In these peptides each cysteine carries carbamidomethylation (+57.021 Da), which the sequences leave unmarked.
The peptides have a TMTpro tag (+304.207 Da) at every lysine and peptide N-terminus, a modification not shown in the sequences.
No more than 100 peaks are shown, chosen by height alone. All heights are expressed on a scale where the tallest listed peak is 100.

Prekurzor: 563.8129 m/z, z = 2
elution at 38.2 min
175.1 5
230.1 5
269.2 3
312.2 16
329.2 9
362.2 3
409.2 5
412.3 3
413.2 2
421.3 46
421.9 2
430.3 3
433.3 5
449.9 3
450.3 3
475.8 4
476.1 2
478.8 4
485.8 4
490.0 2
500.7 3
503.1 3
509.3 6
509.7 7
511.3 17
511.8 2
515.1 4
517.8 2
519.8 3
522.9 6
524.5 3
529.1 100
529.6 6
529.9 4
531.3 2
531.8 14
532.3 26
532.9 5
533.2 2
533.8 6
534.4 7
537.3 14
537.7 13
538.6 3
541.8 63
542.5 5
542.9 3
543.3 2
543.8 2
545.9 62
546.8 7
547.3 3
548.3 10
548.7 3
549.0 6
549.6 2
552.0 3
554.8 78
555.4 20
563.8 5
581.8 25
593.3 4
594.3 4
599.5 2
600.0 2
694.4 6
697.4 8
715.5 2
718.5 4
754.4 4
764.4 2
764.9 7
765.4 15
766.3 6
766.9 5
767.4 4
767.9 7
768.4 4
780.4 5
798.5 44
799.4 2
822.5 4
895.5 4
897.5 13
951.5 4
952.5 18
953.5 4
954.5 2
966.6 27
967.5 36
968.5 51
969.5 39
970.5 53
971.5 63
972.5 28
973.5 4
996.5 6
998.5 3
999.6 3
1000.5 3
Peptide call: GATYTPGR
ID confidence: 99%
Modified residues: only the fixed ones | Calculated monoisotopic mass: 1125.6103 Da | Mass error: +0.8 ppm | Matched intensity: 21% | Measured neutral mass: 1125.611 Da | Cleavage: one end was not made by the enzyme
Peak annotations: 175.1 (y(1) +R); 329.2 (y(3) +PG); 430.3 (y(4) +T); 593.3 (y(5) +Y); 694.4 (y(6) +T); 765.4 (y(7) +A); 362.2 (b(1) +G); 433.3 (b(2) +A); 534.4 (b(3) +T); 697.4 (b(4) +Y); 798.5 (b(5) +T); 895.5 (b(6) +P); 952.5 (b(7) +G); 312.2 (y(3)-NH3); 412.3 (y(4)-H2O); 780.4 (b(5)-H2O); 554.8 (parent-H2O++); 766.3 (y(7) isotope); 799.4 (b(5) isotope); 953.5 (b(7) isotope)

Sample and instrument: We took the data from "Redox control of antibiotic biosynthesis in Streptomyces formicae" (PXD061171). Sample organism: Streptomyces formicae. Recorded for this sample: material: whole-cell biomass; medium: SFM agar; time: 5 days growth. Proteolysis: trypsin. Mass spectrometer: Orbitrap Eclipse. Fragmentation method: CID. MS2 resolution: low (0.5 m/z tolerance).